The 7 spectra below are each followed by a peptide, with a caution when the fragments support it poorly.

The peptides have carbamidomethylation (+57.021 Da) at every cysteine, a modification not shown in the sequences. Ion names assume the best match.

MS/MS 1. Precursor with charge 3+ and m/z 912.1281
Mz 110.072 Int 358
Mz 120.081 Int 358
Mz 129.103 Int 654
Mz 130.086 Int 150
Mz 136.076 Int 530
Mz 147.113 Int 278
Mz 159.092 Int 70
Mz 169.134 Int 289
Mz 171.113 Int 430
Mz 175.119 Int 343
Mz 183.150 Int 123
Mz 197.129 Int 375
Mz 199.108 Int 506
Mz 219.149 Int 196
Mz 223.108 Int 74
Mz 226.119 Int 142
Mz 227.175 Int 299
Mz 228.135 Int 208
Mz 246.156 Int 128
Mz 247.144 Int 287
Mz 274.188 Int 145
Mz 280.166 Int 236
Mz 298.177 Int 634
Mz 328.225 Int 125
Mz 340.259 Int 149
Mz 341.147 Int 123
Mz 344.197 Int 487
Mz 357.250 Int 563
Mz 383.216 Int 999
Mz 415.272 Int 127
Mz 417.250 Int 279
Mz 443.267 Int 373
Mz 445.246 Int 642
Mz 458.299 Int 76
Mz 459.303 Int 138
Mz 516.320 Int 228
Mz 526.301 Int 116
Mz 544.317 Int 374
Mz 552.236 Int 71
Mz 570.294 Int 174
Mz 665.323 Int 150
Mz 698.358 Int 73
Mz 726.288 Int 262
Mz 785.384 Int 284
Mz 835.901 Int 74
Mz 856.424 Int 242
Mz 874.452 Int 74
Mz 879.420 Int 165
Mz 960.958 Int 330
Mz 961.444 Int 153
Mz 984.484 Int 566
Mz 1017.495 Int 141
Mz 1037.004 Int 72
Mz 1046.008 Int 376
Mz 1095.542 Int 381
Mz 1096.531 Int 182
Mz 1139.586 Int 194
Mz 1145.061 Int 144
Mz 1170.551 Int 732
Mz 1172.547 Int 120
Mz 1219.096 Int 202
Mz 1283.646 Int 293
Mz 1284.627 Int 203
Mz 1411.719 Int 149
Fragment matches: 175.119 -> y1, 246.156 -> y2, 383.216 -> y3, 698.358 -> y6, 785.384 -> y7, 856.424 -> y8, 984.484 -> y10, 1170.551 -> y12, 1283.646 -> y13, 1411.719 -> y14, 835.901 -> y17++, 879.420 -> y18++, 960.958 -> y19++, 1017.495 -> y20++, 1046.008 -> y21++, 1095.542 -> y22++, 1145.061 -> y23++, 199.108 -> b2, 298.177 -> b3, 445.246 -> b4, 544.317 -> b5, 1037.004 -> y21-H2O++, 280.166 -> b3-H2O, 526.301 -> b5-H2O, 171.113 -> a2, 417.250 -> a4, 516.320 -> a5, 169.134 -> int(PV-CO), 197.129 -> int(PV), 219.149 -> int(VF-CO), 247.144 -> int(VF), 344.197 -> int(PVF), 443.267 -> int(PVFV), 110.072 -> Imm-H, 120.081 -> Imm-F, 136.076 -> Imm-Y
Interpretation: TPVFVVGIYSGSDKLGEGAASSLDHAR via the M+1 peak
Est. probability: 99%
Lower-ranked matches: none close
PTMs: none; Matched intensity: 70%; Cleavages seen: 19 of 26; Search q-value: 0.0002; Neutral mass: 2733.362 Da (M+1 peak)

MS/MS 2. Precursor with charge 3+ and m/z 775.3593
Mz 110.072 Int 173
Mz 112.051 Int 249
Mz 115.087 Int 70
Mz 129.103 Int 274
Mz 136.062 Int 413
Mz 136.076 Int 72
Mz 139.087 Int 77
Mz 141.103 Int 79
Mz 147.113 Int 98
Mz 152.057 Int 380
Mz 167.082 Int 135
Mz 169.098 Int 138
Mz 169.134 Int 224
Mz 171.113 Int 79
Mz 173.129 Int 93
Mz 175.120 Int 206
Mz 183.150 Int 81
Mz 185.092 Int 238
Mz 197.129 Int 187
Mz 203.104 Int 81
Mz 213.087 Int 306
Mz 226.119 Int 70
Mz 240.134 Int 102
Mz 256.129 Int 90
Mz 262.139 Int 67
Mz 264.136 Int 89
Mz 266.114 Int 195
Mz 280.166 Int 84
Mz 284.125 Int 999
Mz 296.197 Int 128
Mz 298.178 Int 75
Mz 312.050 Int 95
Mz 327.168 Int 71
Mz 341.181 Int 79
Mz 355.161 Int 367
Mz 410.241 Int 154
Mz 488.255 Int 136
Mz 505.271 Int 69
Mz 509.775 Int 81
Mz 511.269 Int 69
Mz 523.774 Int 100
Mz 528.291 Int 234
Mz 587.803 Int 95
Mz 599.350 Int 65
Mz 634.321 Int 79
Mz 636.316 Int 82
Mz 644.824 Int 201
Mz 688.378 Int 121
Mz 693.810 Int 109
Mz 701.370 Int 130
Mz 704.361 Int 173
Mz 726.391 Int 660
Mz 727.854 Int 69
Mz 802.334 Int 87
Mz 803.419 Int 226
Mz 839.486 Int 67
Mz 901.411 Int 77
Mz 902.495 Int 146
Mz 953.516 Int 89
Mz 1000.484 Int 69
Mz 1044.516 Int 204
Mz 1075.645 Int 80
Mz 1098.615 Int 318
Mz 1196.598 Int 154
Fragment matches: 175.120 -> y1, 528.291 -> y5, 726.391 -> y7, 839.486 -> y8, 953.516 -> y9, 599.350 -> b5, 511.269 -> y5-NH3, 693.810 -> b12-H3PO4++, 173.129 -> a2, 110.072 -> Imm-H
Interpretation: LSRIES(ph)THS(ph)AQNLPTPGAQR via the M+1 peak
Est. probability: 35%
Lower-ranked matches: LSRIEST(ph)HS(ph)AQNLPTPGAQR via the M+1 peak, 30%; LSRIES(ph)T(ph)HSAQNLPTPGAQR via the M+1 peak, 20%; anything else, 15%
Neutral mass: 2323.056 Da (M+1 peak)

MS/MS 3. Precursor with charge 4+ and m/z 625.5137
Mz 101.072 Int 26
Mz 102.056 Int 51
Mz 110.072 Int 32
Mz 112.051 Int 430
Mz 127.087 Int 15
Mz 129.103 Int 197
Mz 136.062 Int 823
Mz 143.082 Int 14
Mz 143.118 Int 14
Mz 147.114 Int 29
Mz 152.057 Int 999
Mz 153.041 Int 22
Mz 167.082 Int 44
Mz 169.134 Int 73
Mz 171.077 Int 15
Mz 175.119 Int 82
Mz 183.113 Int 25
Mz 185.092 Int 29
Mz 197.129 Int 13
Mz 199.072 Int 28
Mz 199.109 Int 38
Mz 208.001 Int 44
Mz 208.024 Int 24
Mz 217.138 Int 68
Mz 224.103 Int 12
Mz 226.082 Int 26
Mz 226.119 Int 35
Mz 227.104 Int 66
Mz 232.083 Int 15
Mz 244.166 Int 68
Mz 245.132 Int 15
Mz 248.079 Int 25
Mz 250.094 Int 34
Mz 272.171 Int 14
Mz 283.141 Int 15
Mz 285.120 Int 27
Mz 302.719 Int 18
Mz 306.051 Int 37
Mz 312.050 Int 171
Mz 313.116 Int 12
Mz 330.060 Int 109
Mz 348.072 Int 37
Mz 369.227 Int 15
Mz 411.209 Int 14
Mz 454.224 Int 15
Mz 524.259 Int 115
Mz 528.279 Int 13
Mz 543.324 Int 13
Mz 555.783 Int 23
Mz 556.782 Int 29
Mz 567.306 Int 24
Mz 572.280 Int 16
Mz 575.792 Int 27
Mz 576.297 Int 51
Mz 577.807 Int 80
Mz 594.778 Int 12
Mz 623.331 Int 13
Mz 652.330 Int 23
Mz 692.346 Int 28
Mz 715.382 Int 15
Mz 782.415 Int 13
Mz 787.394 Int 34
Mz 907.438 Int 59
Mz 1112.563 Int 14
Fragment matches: 147.114 -> y1, 244.166 -> y2, 543.324 -> y5, 272.171 -> y5++, 787.394 -> y7, 1112.563 -> y10, 556.782 -> y10++, 129.103 -> y1-H2O, 652.330 -> b6-H3PO4, 102.056 -> Imm-E
Interpretation: LDKPS(ph)EPENS(ph)EPEVDENGKPK via the M+1 peak
Est. probability: 75%
Lower-ranked matches: LDKPS(ph)EPEN(deam)S(ph)EPEVDENGKPK, 5%; anything else, 20%
Neutral mass: 2498.026 Da (M+1 peak)

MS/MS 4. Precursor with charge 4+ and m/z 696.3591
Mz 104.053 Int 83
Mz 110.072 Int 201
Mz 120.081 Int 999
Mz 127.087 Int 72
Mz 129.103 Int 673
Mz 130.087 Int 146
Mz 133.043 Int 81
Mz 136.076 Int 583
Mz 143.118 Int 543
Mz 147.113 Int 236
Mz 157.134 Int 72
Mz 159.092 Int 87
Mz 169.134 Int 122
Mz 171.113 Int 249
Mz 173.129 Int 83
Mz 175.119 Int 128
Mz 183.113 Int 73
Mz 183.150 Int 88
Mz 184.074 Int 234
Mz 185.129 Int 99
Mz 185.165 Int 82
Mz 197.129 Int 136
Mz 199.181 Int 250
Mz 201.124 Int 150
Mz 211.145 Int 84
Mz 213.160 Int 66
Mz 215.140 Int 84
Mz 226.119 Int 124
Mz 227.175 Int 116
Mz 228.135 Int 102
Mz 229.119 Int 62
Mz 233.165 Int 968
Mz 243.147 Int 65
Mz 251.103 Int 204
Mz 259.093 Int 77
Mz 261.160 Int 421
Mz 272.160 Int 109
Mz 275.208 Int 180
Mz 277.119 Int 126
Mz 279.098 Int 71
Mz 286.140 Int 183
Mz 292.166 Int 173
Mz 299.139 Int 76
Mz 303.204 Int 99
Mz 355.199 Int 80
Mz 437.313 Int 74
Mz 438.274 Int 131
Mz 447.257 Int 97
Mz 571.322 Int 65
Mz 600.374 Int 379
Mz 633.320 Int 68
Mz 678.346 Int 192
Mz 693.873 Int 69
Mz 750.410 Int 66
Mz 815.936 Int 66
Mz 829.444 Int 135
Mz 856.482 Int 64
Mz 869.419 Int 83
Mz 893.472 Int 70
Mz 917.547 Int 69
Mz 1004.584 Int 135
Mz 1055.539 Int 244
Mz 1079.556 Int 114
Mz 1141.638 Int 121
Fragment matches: 147.113 -> y1, 275.208 -> y2, 447.257 -> y4, 633.320 -> y6, 829.444 -> y8, 1055.539 -> y10, 893.472 -> y16++, 171.113 -> b2, 286.140 -> b3, 129.103 -> y1-H2O, 130.087 -> y1-NH3, 143.118 -> a2, 272.160 -> int(TGL), 355.199 -> int(KPE), 120.081 -> Imm-F, 136.076 -> Imm-Y
Interpretation: GLDYYTGLIFEVINKPEPVADGDKK via the M+1 peak
Est. probability: 75%
Lower-ranked matches: GLDYYTGLIFEVIN(deam)KPEPVADGDKK, 15%
Neutral mass: 2781.407 Da (M+1 peak)

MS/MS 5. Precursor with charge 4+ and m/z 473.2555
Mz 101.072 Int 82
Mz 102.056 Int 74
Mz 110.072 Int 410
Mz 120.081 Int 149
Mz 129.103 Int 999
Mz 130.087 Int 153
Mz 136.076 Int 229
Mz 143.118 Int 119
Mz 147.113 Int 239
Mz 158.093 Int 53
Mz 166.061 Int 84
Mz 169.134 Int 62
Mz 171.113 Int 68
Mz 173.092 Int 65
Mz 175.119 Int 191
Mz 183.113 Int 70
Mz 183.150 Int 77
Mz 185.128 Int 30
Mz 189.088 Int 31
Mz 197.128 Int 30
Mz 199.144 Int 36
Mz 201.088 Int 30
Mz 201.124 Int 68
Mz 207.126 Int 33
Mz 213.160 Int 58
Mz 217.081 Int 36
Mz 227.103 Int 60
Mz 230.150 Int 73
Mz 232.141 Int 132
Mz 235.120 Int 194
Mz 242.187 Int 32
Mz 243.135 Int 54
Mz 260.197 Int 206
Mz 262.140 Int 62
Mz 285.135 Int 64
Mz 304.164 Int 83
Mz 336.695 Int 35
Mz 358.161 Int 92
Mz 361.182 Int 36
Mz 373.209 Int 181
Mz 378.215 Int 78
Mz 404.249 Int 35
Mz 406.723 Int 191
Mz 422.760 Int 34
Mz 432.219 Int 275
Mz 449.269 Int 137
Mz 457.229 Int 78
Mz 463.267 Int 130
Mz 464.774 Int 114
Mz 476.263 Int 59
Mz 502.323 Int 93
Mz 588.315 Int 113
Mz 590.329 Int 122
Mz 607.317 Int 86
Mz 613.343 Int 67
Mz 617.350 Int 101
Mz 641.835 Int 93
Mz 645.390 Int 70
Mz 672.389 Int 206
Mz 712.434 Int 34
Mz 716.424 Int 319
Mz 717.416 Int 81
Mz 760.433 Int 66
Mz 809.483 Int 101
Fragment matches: 147.113 -> y1, 373.209 -> y3, 607.317 -> y5, 304.164 -> y5++, 378.215 -> b6++, 406.723 -> b7++, 463.267 -> b8++, 641.835 -> b11++, 129.103 -> y1-H2O, 130.087 -> y1-NH3, 358.161 -> int(LED), 102.056 -> Imm-E, 110.072 -> Imm-H
Interpretation: RRLEAEGILEDPHPEK via the M+1 peak
Est. probability: 80%
Lower-ranked matches: anything else, 20%
Neutral mass: 1888.993 Da (M+1 peak)

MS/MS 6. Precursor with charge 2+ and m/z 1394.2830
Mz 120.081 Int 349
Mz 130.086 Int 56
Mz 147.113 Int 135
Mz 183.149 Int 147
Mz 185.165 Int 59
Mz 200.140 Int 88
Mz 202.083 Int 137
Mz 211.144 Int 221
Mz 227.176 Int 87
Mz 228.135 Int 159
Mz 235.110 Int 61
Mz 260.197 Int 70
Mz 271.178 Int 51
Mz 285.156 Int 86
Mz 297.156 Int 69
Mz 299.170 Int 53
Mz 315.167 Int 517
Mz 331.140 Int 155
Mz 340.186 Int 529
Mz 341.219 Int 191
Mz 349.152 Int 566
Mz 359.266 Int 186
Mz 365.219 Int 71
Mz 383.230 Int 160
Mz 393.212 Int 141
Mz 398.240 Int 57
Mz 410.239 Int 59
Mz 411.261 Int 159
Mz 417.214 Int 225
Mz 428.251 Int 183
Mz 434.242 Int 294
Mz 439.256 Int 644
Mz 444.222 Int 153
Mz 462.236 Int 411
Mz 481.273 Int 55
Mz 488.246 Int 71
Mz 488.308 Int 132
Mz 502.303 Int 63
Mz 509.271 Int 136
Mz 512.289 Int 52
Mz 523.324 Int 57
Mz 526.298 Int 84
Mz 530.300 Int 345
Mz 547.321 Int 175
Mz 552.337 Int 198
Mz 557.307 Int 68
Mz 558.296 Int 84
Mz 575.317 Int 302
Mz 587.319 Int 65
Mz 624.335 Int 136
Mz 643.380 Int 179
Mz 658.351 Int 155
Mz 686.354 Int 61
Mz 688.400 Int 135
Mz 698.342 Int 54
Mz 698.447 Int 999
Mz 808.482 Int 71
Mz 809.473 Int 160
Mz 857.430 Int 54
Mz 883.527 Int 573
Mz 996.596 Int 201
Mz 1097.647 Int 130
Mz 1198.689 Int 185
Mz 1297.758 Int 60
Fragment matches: 147.113 -> y1, 260.197 -> y2, 359.266 -> y3, 488.308 -> y4, 698.447 -> y6, 883.527 -> y8, 996.596 -> y9, 1097.647 -> y10, 1198.689 -> y11, 1297.758 -> y12, 235.110 -> b2, 349.152 -> b3, 462.236 -> b4, 575.317 -> b5, 688.400 -> b6, 130.086 -> y1-NH3, 808.482 -> y7-H2O, 809.473 -> y7-NH3, 331.140 -> b3-H2O, 444.222 -> b4-H2O, 557.307 -> b5-H2O, 558.296 -> b5-NH3, 434.242 -> a4, 547.321 -> a5, 183.149 -> int(PL-CO), 200.140 -> int(NL-CO), 202.083 -> int(SN), 211.144 -> int(PL), 227.176 -> int(LL), 228.135 -> int(NL), 297.156 -> int(SNL-H2O), 299.170 -> int(LGQ), 315.167 -> int(SNL), 340.186 -> int(PLE), 341.219 -> int(NLL), 428.251 -> int(SNLL), 439.256 -> int(PLEV), 552.337 -> int(PLEVI), 120.081 -> Imm-F
Interpretation: FSNLLLGAGLN(deam)LFEVTTLGQPLEVIK
Est. probability: 55%
Lower-ranked matches: FSNLLLGAGLNLFEVTTLGQPLEVIK via the M+1 peak, 35%
Neutral mass: 2786.551 Da

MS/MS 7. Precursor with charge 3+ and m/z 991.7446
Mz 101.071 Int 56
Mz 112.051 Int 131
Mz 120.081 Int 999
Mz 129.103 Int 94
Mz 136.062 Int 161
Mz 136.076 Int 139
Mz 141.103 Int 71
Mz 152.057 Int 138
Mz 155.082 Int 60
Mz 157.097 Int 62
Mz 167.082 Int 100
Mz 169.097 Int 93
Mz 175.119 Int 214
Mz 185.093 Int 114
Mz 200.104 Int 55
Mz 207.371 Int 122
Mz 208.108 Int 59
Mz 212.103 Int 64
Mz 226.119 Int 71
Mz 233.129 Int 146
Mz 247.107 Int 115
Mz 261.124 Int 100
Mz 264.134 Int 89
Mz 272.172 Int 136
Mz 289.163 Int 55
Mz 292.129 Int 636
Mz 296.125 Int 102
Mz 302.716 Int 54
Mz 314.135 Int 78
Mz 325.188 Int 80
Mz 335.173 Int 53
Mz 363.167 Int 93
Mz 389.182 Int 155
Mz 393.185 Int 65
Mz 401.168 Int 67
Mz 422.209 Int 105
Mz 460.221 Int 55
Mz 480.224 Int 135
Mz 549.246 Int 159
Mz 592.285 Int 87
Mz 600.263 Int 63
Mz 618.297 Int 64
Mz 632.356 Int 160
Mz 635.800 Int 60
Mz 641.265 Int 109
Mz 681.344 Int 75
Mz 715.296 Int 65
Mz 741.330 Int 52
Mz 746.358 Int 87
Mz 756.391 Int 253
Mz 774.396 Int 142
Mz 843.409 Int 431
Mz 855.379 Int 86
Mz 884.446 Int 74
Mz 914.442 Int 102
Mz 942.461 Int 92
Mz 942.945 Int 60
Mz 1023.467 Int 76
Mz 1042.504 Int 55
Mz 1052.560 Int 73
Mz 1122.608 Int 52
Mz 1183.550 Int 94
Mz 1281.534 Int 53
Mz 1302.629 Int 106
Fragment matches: 175.119 -> y1, 480.224 -> y4, 292.129 -> b3, 363.167 -> b4, 460.221 -> b5, 549.246 -> y5-H3PO4, 774.396 -> y7-H3PO4, 1281.534 -> y11-H3PO4, 641.265 -> y11-H3PO4++, 741.330 -> y13-H3PO4++, 264.134 -> a3, 335.173 -> a4, 296.125 -> int(PSE-H2O), 314.135 -> int(PSE), 401.168 -> int(PSES), 600.263 -> int(PSESAQ), 101.071 -> Imm-Q, 120.081 -> Imm-F
Interpretation: SGFAPSESAQDASSALSPDQS(ph)PKS(ph)SSMR via the M+1 peak
Est. probability: 80%
Lower-ranked matches: SGFAPSESAQDASSALSPDQS(ph)PKSS(ph)SMR via the M+1 peak, 5%; anything else, 15%
Neutral mass: 2972.212 Da (M+1 peak)

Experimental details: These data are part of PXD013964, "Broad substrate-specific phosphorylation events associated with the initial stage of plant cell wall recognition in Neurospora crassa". Sample: Neurospora crassa. For digestion, trypsin was used. Acquisition instrument: Q Exactive.